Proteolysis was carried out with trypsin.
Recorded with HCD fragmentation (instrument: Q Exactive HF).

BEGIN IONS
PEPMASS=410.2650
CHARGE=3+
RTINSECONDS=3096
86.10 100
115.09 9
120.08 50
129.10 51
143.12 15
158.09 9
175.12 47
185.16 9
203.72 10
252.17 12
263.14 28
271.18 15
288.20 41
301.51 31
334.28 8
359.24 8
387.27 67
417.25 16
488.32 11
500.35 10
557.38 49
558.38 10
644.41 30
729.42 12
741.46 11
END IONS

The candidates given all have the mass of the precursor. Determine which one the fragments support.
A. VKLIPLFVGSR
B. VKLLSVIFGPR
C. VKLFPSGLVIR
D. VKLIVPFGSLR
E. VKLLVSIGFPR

C
Totals of matched b and y ions: 1 for A, 1 for B, 9 for C, 2 for D and 1 for E.

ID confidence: strong, 95%
Peak annotations:
86.10	imm L/I
120.08	imm F
158.09	y1-NH3
175.12	y1
271.18	y2-NH3
288.20	y2
387.27	y3
488.32	b4
500.35	y4
557.38	y5
644.41	y6
729.42	b7
741.46	y7